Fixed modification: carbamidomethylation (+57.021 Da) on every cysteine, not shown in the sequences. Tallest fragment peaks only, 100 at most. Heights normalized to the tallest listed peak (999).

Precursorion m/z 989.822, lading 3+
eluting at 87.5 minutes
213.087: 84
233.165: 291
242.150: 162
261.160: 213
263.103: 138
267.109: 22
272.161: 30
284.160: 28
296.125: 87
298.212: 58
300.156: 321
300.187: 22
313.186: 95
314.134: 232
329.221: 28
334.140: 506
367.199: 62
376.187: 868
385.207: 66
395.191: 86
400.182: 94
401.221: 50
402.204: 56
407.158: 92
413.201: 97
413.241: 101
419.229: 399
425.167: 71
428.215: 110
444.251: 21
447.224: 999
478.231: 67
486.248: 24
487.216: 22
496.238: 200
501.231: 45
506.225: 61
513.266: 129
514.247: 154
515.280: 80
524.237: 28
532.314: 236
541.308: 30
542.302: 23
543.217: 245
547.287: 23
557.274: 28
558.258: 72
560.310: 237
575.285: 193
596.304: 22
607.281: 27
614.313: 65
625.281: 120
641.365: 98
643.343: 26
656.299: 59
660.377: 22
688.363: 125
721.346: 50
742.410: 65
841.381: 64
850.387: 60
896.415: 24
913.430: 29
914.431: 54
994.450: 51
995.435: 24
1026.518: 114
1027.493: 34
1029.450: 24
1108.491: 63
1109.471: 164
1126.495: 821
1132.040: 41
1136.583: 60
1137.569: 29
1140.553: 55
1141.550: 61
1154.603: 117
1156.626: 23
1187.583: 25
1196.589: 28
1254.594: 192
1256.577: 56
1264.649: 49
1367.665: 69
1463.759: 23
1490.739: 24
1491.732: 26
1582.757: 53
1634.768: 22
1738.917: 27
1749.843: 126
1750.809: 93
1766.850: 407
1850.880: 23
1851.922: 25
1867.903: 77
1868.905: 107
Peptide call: IFDAIQPDTVTPSSQIKPGMGQLHEGSN
Confidence in the match: 99%
Modified residues: none
Monoisotopic mass: 2966.4444 Da
Intensity explained: 73%
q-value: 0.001
Measured neutral mass: 2966.444 Da
Peptide ends: one end was not made by the enzyme
Peaks accounted for:
internal PD	213.087
a2	233.165
internal IQ	242.150
b2	261.160
y5-H2O++	263.103
internal HE	267.109
internal PDT-H2O	296.125
internal DAI	300.156
internal AIQ	313.186
internal PDT	314.134
internal FDA	334.140
b3	376.187
internal VTPS	385.207
internal PSSQ	400.182
internal PDTV	413.201
a4	419.229
internal DAIQ	428.215
b4	447.224
y10-H2O++	506.225
internal PSSQI	513.266
a5	532.314
b5-H2O	542.302
y5	543.217
b5	560.310
internal PSSQIK	641.365
y6	656.299
a6	660.377
b6	688.363
y8	841.381
y10	1029.450
y11-H2O	1108.491
y11-NH3	1109.471
y11	1126.495
y22-NH3++	1132.040
y22++	1140.553
y12	1254.594
y13	1367.665
y15	1582.757
y17-NH3	1749.843
y17	1766.850
y18-NH3	1850.880
y18	1867.903
y18 13C	1868.905

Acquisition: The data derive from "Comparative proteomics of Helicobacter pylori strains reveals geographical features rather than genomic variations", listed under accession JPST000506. The proteins had been digested by trypsin.